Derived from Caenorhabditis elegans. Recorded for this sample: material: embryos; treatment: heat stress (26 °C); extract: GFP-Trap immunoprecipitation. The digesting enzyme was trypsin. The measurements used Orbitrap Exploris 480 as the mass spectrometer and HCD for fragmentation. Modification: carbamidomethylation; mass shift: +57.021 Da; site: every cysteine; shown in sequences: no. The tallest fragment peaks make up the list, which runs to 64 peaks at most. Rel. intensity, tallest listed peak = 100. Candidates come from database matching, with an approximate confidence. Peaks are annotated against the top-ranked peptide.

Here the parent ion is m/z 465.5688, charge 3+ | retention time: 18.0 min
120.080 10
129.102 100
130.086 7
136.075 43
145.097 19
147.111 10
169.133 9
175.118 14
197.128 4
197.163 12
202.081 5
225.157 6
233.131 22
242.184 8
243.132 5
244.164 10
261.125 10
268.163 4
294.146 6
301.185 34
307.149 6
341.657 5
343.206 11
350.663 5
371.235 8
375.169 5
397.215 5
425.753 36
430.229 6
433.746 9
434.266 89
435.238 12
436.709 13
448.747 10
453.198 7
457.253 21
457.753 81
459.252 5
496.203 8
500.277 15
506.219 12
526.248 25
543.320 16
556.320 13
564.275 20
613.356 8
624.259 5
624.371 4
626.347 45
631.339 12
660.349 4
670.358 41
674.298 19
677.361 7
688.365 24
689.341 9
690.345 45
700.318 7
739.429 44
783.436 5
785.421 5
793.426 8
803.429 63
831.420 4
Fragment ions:
mz,ion
564.275,y4+
500.277,y4-CH4SO+
175.118,y1+
435.238,y3+
371.235,y3-CH4SO+
677.361,y5+
700.318,b7-H2O+
307.149,b6-H2O++
350.663,b7-H2O++
660.349,y5-NH3+
831.420,b8+
Proposed peptides:
1. KGESQTSLEIM(+15.99)R: fairly confident, 90%
Chemical formula: C56H99N17O22S | Theoretical neutral mass: 1393.6871 Da | Precursor mass error: -1.8 ppm | Backbone bonds with an ion: 4 of 11 | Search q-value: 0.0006 | From protein: T-complex protein 1 subunit gamma (cct-3, Q9N4J8) | Protein positions: 252-263 | Organism: Caenorhabditis elegans | Measured neutral mass: 1393.685 Da | Residues the ladder does not order: K1-S7, I10-M11